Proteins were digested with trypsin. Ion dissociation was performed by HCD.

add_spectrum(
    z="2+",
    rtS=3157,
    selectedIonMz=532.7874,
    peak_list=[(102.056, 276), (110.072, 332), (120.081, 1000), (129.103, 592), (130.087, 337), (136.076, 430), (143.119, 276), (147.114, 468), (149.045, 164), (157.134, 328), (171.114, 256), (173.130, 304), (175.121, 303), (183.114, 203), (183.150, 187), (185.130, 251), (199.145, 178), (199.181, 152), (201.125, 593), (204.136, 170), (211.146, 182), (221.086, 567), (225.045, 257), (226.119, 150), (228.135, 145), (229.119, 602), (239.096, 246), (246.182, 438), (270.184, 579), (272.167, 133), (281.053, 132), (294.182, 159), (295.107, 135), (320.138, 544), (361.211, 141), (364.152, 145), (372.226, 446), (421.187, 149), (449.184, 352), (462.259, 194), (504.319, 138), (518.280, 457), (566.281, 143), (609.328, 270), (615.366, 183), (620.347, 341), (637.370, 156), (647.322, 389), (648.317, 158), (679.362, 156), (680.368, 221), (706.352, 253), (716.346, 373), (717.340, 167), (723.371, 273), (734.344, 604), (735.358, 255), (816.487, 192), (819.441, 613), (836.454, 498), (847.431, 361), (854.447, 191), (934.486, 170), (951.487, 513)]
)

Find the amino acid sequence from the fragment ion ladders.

Converting the precursor at m/z 532.7874 (2+) to neutral mass gives 1063.560 Da.

The y-ion series, read from the C-terminus, with a start of 19.018 (water plus a proton):
y1 147.114: +128.096 = K
y2 246.182: +99.068 = V
y3 361.211: +115.029 = D
y4 462.259: +101.048 = T
y5 609.328: +147.069 = F
y6 723.371: +114.043 = N
y7 836.454: +113.083 = L/I
y8 951.487: +115.033 = D
Last y ion to whole peptide (MH+): 113.08 = L/I

Assigned peptide IDLNFTDVK, theoretical mass 1063.555 Da. Caveat: nothing in these steps tells L from I.

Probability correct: 0.99
Assigned peaks:
y_1 147.114
y_2 246.182
y_3 361.211
y_4 462.259
y_5 609.328
y_6 723.371
y_7 836.454
y_8 951.487
b_2 229.119
y_1-18 129.103
y_1-17 130.087
y_6-17 706.352
a_2 201.125
FTD internal 364.152
imm. F 120.081